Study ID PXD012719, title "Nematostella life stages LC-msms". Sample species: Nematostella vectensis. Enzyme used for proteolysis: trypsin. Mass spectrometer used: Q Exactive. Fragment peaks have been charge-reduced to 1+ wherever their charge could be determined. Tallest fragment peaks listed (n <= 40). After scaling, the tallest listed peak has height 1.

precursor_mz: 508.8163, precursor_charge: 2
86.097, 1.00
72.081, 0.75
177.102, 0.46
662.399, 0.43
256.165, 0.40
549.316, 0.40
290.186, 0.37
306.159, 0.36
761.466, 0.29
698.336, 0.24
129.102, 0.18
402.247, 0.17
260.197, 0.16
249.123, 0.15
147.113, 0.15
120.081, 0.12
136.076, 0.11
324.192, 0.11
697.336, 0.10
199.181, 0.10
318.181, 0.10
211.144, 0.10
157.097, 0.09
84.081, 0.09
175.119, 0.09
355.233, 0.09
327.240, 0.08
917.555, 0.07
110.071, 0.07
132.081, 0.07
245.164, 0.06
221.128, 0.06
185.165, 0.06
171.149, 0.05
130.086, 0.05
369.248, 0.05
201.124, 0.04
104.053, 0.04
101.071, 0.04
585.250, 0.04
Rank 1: VGVVIFGLGR (firm, 99%)
Elemental formula: C48H81N13O11 | Precursor error: +0.2 ppm | Intensity explained: 58% | Backbone bonds with an ion: 7 of 9 | Taxon: Nematostella vectensis | Observed mass: 1015.618 Da | Residues the ladder does not order: G7-G9
Assigned peaks: 72.08 is imm. V, 86.10 is imm. L/I, 120.08 is imm. F, 129.10 is a2, 157.10 is b2, 175.12 is y1, 256.17 is b3, 318.18 is internal IFG, 327.24 is a4, 355.23 is b4, 369.25 is internal GVVI, 402.25 is y4, 549.32 is y5, 662.40 is y6, 761.47 is y7, 917.56 is y9